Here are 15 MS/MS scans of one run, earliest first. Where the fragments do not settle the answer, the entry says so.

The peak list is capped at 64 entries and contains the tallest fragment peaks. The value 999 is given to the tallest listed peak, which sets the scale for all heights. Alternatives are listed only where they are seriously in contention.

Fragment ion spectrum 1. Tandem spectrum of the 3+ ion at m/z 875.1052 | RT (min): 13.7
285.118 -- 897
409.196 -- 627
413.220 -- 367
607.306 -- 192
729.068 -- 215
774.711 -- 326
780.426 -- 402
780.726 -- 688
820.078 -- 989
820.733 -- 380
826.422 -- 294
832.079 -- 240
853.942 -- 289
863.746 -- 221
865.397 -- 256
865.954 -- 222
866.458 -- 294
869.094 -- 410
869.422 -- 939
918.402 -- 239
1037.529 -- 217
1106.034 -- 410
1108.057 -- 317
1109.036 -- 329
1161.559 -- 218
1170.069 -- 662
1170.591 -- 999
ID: RHDWGHEKQRKHNLGHGHKHE, highly likely
Modified residues: none; Precursor mass error: +0.5 ppm; Bonds covered: 6 of 20; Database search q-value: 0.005; Protein: Kininogen-1 (KNG1, P01042)
Fragment annotation:
mz,ion
869.422,precursor-17^3
285.118,y2
409.196,b3
869.094,precursor-18^3
1106.034,b18^2
413.220,y3
1108.057,y18^2
918.402,b7
1037.529,b17^2
607.306,y5

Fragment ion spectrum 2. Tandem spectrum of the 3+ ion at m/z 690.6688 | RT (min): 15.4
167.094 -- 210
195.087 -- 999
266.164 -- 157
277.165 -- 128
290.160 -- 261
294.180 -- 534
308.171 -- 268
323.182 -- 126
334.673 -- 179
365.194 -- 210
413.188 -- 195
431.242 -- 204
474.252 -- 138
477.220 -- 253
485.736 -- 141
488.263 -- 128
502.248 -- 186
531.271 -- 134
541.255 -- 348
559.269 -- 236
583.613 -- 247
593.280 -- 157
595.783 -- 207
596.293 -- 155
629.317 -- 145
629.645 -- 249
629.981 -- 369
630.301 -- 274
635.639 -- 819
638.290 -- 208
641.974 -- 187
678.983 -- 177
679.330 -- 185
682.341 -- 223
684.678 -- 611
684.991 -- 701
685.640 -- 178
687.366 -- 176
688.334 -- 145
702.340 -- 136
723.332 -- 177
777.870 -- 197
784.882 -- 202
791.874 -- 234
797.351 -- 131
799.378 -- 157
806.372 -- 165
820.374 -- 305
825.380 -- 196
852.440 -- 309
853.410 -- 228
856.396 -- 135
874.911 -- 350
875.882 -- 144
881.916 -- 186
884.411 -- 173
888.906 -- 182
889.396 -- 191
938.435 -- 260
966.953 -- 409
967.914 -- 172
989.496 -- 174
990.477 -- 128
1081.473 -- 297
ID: HGLGHGHEQQHGLGHGHKF, almost certain
Modified residues: none; Precursor mass error: +0.2 ppm; Bonds covered: 16 of 18; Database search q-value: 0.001; Protein: Kininogen-1 (KNG1, P01042)
Fragment annotation:
mz,ion
195.087,b2
684.991,precursor-17^3
684.678,precursor-18^3
294.180,y2
966.953,y18^2
541.255,b10^2
852.440,y8
820.374,b16^2
1081.473,b10
308.171,b3
290.160,b3-18
477.220,b9^2
559.269,b6
791.874,b15^2
853.410,y15^2
682.341,y6
167.094,a2
365.194,b4
638.290,b12^2
431.242,y3
784.882,y14^2
825.380,b8
413.188,b8^2
502.248,b5
881.916,y16^2
679.330,y12-17^2
888.906,b17^2
723.332,b14^2
989.496,y9
488.263,y4
323.182,GHK internal

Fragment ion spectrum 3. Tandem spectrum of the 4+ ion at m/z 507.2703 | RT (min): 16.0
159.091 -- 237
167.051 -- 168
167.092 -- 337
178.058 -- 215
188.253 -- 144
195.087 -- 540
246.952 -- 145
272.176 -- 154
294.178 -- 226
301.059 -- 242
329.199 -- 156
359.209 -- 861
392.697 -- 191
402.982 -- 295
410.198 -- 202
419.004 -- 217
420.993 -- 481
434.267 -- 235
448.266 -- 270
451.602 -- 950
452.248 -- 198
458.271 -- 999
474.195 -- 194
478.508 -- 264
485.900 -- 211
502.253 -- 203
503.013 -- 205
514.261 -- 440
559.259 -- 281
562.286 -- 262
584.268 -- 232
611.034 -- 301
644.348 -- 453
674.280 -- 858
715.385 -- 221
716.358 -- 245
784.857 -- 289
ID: DSRDAEPRKKQAWVSPR, highly likely
Modified residues: none; Precursor mass error: +0.8 ppm; Bonds covered: 7 of 16; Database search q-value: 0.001; Protein: Junctional sarcoplasmic reticulum protein 1 (JSRP1, Q96MG2)
Fragment annotation:
mz,ion
458.271,y4
451.602,y11^3
359.209,y3
674.280,b6
644.348,y5
159.091,imm W
715.385,y6
503.013,precursor-17^4
474.195,b4
272.176,y2

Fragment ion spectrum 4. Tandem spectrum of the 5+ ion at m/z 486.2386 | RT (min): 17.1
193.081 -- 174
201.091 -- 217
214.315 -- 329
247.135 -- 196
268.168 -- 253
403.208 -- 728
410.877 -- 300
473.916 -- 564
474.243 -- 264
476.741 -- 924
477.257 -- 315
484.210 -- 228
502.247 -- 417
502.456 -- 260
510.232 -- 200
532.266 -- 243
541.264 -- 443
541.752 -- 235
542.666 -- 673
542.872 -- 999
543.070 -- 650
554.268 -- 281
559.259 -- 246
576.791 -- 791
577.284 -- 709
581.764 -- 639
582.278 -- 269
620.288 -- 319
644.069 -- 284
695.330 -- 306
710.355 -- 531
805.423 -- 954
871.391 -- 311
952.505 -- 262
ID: NTKESSSHHPGIAEFPSRGKSSS, highly likely
Modified residues: none; Precursor mass error: -0.3 ppm; Bonds covered: 9 of 22; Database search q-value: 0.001; Protein: Fibrinogen alpha chain (FGA, P02671)
Fragment annotation:
mz,ion
805.423,y8
476.741,y9^2
576.791,y11^2
403.208,y8^2
581.764,b11^2
473.916,y14^3
710.355,y14^2
541.264,y10^2
871.391,b8
695.330,y20^3
532.266,y10-18^2
193.081,y2

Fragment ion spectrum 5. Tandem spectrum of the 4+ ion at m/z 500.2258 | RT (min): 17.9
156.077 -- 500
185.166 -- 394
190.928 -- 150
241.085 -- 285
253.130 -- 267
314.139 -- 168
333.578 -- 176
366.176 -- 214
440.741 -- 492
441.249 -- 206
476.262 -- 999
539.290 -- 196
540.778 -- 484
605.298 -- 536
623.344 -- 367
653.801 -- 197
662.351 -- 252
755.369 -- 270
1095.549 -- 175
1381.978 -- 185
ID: EETEDANEEAPLRDRSH, highly likely
Modified residues: none; Precursor mass error: +0.9 ppm; Bonds covered: 6 of 16; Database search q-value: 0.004; Protein: Sarcalumenin (SRL, Q86TD4)
Fragment annotation:
mz,ion
476.262,y8^2
605.298,y10^2
156.077,y1
440.741,y7^2
540.778,y9^2
241.085,b2-18
755.369,y13^2
653.801,y11-17^2

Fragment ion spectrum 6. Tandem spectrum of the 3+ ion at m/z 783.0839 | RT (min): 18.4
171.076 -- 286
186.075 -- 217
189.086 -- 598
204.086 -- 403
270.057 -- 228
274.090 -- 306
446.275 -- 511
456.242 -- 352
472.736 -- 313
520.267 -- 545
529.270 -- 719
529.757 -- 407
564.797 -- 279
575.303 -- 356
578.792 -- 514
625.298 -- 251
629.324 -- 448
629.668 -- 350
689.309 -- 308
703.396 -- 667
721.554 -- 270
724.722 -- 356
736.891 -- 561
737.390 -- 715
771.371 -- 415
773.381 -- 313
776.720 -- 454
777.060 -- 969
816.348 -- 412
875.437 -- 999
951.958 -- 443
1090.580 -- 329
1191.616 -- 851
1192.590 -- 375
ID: REYHTEKLVTSKGDKELRTG, highly likely
Modified residues: none; Precursor mass error: +0.3 ppm; Bonds covered: 9 of 19; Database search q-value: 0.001; Protein: Fibrinogen alpha chain (FGA, P02671)
Fragment annotation:
mz,ion
875.437,y8
777.060,precursor-18^3
1191.616,y11
529.270,b8^2
737.390,b12^2 iso1
703.396,y6
736.891,b12^2
520.267,b8-18^2
446.275,y4
629.324,b10^2
816.348,b6
575.303,y5
1090.580,y10
472.736,b7^2

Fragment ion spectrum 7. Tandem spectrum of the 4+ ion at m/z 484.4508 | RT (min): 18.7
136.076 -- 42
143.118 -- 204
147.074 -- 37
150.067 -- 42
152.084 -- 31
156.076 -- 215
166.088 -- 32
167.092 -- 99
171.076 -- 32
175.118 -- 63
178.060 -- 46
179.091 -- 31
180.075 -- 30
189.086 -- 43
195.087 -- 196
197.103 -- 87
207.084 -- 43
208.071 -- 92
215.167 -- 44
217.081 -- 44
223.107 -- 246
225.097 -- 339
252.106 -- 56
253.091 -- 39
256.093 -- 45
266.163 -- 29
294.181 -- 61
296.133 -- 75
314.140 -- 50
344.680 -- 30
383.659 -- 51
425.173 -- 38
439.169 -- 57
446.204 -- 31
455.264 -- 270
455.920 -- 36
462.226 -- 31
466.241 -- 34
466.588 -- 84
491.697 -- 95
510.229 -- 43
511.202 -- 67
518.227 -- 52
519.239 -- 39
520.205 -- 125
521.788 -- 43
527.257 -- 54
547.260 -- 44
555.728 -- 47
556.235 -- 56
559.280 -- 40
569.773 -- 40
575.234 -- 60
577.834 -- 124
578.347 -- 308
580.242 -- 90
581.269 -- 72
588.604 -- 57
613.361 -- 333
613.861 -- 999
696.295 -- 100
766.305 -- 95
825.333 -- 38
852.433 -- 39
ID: SYKMADEAGSEADHEGTH, almost certain
Modified residues: none; Precursor mass error: -0.4 ppm; Bonds covered: 10 of 17; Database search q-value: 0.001; Protein: Fibrinogen alpha chain (FGA, P02671)
Fragment annotation:
mz,ion
223.107,a2
156.076,y1
520.205,y10^2
696.295,b6
766.305,y7
491.697,y9^2
580.242,y5
296.133,y3-18
581.269,b5
511.202,y10-18^2
439.169,y8-18^2
556.235,y11^2 iso1
383.659,y7^2
314.140,y3
555.728,y11^2
510.229,b4
136.076,imm Y
825.333,b7
425.173,y4-18
446.204,KMAD internal

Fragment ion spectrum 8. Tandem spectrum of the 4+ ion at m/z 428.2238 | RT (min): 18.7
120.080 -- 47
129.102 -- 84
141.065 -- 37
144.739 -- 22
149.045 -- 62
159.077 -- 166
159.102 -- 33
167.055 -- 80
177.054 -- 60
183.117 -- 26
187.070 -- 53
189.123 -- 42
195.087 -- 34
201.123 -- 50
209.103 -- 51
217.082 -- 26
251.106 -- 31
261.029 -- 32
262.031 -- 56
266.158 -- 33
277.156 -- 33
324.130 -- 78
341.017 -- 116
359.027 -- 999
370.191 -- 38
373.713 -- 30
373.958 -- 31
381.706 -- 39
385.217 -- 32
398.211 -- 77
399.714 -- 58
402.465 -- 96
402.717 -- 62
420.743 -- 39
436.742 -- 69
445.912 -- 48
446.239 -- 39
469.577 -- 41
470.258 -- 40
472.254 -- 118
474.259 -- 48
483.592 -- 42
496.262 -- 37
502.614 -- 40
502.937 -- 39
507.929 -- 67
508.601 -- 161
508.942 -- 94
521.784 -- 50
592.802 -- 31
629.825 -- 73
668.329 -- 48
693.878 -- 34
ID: DAHKSEVAHRFKDLG, almost certain
Modified residues: none; Precursor mass error: +0.9 ppm; Bonds covered: 8 of 14; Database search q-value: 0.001; Protein: Albumin (ALB, P02768)
Fragment annotation:
mz,ion
159.077,a2
508.601,y13^3
472.254,y8^2
324.130,b3
629.825,y11^2
436.742,y7^2
507.929,b13^3
187.070,b2
521.784,y9^2
120.080,imm F
189.123,y2
469.577,b12^3
381.706,y13^4
693.878,y12^2

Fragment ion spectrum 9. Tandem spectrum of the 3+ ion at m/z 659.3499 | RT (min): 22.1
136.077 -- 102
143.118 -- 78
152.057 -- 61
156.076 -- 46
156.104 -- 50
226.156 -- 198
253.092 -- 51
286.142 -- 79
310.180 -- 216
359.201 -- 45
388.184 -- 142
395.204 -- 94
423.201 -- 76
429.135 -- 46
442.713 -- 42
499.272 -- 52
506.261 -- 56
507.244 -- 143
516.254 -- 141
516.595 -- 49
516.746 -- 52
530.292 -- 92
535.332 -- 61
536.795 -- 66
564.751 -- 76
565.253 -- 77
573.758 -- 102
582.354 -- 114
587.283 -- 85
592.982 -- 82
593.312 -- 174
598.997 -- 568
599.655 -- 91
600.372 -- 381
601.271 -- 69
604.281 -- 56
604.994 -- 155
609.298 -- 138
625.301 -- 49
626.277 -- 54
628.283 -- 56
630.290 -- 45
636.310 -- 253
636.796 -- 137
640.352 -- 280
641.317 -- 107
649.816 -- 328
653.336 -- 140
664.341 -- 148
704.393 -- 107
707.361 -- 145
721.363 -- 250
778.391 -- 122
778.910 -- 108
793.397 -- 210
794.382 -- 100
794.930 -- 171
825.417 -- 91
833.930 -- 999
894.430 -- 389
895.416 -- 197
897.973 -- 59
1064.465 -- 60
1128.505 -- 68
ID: SGKDPDRFRPDGLPKKY, highly likely
Modified residues: none; Precursor mass error: +0.2 ppm; Bonds covered: 5 of 16; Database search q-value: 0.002; Protein: Serum amyloid A-4 protein (SAA4, P35542)
Fragment annotation:
mz,ion
833.930,b15^2
636.310,b11^2
721.363,b13^2
310.180,y2
794.930,y13^2
388.184,b4
516.254,PDRF internal
653.336,precursor-18^3
136.077,imm Y
825.417,b15-17^2
286.142,DGL internal
535.332,y4
897.973,b16^2

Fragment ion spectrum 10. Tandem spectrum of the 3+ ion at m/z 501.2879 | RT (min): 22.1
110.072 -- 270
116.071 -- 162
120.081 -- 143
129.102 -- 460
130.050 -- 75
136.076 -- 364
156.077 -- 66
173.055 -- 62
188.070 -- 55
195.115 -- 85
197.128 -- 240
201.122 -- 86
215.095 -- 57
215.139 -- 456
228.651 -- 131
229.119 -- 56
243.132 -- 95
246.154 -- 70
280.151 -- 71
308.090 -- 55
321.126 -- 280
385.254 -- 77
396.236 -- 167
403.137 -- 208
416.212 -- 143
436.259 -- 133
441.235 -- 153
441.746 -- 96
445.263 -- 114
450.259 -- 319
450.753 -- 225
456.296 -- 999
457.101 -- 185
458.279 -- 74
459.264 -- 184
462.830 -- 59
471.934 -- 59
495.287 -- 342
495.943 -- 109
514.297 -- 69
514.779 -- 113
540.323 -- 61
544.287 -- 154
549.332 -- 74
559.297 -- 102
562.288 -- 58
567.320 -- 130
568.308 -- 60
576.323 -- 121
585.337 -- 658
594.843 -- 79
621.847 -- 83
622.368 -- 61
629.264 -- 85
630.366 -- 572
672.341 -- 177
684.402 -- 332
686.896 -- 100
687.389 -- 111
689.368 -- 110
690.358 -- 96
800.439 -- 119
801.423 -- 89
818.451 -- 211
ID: ELYRQKVEPLRA, almost certain
Modified residues: none; Precursor mass error: +0.4 ppm; Bonds covered: 8 of 11; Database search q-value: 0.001; Protein: Apolipoprotein A-I (APOA1, P02647)
Fragment annotation:
mz,ion
456.296,y4
585.337,y5
630.366,y10^2
215.139,a2
136.076,imm Y
495.287,precursor-18^3
684.402,y6
450.259,b7-18^2
450.753,b7-17^2
818.451,b6
459.264,b7^2
672.341,b5-18
544.287,b4-18
228.651,y4^2
567.320,y5-18
576.323,YRQK internal
800.439,b6-18
514.779,b8-18^2
686.896,y11^2
690.358,b5
243.132,b2
801.423,b6-17
201.122,VE-28 internal
621.847,y10-17^2
246.154,y2
540.323,y9-17^2
568.308,y5-17
562.288,b4
229.119,VE internal

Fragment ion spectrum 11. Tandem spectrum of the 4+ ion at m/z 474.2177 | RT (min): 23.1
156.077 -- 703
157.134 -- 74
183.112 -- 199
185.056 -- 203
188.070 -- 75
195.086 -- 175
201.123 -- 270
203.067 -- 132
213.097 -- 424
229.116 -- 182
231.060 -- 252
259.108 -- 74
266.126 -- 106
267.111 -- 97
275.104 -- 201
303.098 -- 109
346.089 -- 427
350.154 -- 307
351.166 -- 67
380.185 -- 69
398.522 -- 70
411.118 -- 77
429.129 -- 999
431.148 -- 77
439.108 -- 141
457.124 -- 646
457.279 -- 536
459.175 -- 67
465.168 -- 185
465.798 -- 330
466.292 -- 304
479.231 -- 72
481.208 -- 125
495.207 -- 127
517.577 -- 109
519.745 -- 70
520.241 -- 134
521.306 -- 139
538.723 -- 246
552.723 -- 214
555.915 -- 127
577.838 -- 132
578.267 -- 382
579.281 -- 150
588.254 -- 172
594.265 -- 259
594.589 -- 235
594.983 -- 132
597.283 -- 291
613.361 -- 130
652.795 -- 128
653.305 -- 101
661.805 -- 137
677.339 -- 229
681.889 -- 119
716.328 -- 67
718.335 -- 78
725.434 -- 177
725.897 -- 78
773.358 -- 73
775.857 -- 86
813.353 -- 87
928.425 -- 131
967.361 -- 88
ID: LDDDLEHQGGHVLDHGH, almost certain
Modified residues: none; Precursor mass error: +0.8 ppm; Bonds covered: 12 of 16; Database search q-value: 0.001; Protein: Kininogen-1 (KNG1, P01042)
Fragment annotation:
mz,ion
156.077,y1
346.089,DDD internal
213.097,y2
578.267,y5
350.154,y3
597.283,y11^2
201.123,a2
594.265,y16^3
677.339,y6
229.116,b2
195.086,y2-18
661.805,y12^2
520.241,y10-17^2
928.425,y9
652.795,y12-18^2
555.915,y15^3
517.577,y14^3
775.857,y14^2
718.335,y13^2
479.231,y13^3
398.522,y11^3
519.745,y10-18^2
459.175,b4

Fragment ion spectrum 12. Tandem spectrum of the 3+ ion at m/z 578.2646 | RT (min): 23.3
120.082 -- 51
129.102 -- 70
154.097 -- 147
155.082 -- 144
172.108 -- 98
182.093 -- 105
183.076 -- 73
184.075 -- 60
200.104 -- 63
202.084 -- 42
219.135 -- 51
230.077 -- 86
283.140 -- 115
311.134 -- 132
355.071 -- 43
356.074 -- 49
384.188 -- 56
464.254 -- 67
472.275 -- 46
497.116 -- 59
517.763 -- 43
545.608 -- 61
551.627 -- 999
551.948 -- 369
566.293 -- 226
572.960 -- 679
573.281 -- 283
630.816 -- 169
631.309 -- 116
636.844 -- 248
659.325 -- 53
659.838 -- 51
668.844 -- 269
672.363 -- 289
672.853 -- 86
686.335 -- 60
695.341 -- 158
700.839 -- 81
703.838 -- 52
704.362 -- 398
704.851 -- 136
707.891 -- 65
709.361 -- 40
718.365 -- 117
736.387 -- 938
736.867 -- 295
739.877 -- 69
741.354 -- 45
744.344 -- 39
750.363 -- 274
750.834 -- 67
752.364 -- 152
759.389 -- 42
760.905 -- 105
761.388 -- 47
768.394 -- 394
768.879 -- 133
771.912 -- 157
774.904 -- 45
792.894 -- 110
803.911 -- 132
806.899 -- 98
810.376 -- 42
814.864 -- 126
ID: NDNEEGFFSARGHRP, highly likely
Modified residues: none; Precursor mass error: +0.4 ppm; Bonds covered: 5 of 14; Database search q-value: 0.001; Protein: Fibrinogen beta chain (FGB, P02675)
Fragment annotation:
mz,ion
566.293,y10^2
630.816,y11^2
695.341,y12^2
752.364,y13^2
230.077,b2
464.254,y8^2
686.335,y12-18^2
120.082,imm F
202.084,a2

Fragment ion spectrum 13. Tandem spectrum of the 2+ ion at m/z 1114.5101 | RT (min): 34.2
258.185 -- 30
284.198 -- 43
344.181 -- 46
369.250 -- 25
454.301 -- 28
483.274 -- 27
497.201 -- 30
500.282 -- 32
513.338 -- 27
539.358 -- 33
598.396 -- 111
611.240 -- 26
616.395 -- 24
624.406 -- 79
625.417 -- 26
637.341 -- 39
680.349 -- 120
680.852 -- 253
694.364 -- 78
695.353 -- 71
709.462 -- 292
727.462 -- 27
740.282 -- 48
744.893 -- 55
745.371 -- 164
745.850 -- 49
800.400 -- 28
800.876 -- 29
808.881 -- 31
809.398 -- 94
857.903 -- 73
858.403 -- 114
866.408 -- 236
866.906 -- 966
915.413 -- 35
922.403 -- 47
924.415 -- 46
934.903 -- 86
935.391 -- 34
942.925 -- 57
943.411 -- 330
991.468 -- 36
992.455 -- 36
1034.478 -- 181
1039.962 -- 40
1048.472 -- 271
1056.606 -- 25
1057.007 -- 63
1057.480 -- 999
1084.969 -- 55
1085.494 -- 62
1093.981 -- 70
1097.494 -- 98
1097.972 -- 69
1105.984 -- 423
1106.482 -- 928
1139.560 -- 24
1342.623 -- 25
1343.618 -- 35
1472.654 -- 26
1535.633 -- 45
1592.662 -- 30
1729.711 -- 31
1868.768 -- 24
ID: [-17.0265]-QGVNDNEEGFFSARGHRPLD, highly likely
Modified residues: cyclisation to pyroglutamate on the N-terminus; Precursor mass error: +0.6 ppm; Bonds covered: 8 of 19; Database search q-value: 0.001; Protein: Fibrinogen beta chain (FGB, P02675)
Fragment annotation:
mz,ion
1106.482,precursor-17^2 iso1
1105.984,precursor-17^2
866.408,y15^2
680.349,y12^2
858.403,y15-17^2 iso1
809.398,y14^2
694.364,y6
857.903,y15-17^2
942.925,b17^2
740.282,b7
344.181,y3
637.341,y5
915.413,y16-17^2
500.282,y4
497.201,b5
800.876,y14-17^2
800.400,y14-18^2
611.240,b6

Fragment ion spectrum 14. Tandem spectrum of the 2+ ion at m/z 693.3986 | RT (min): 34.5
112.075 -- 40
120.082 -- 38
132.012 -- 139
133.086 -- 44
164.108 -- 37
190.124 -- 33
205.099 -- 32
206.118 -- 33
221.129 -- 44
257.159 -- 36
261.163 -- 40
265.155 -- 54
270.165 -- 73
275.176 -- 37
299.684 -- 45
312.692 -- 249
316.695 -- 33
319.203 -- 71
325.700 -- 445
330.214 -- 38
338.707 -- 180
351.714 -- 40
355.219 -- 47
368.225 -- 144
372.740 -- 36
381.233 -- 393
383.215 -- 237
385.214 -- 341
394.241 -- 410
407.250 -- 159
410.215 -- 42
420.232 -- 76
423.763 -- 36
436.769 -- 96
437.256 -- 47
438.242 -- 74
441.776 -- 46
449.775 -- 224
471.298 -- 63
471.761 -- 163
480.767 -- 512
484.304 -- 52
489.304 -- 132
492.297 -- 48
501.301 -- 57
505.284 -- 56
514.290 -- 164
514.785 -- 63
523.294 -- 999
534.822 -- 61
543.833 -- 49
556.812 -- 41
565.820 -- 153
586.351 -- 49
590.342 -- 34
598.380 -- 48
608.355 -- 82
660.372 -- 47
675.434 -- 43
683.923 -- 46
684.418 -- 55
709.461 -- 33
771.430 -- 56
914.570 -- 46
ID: no reliable match

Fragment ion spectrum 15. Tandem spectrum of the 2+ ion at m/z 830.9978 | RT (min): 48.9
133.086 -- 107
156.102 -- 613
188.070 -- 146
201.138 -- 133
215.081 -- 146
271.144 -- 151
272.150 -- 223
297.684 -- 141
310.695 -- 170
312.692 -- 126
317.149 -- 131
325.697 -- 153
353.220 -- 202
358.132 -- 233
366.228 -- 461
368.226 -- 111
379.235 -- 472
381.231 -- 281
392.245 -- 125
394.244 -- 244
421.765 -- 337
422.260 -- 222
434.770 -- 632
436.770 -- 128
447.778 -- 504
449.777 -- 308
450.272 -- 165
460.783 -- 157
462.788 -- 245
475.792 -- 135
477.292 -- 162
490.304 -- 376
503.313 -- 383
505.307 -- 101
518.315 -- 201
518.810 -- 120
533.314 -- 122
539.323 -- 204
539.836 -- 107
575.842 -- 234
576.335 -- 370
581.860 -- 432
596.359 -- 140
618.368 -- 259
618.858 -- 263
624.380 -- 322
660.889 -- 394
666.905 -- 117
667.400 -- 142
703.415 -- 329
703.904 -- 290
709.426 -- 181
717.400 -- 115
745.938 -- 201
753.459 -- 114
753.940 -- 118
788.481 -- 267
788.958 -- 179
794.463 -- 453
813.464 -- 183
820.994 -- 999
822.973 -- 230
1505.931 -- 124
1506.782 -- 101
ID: unassigned

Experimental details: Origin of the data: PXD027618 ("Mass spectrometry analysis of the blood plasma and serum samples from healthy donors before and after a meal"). Source species: Homo sapiens. Healthy donors gave serum before a meal and 3, 5, 7 and 9 h after a meal to follow how microbiota-derived (non-human) peptides in the bloodstream change over time after food intake. Serum peptidomes were searched against a combined human and human-microbiota protein database. Sample conditions: material: blood serum; clinical group: healthy; extract: endogenous peptides (below 10 kDa ultrafiltrate, C18 desalted). Keep in mind that nobody digested this sample with a protease before measuring it. The peptides were measured on Q Exactive HF.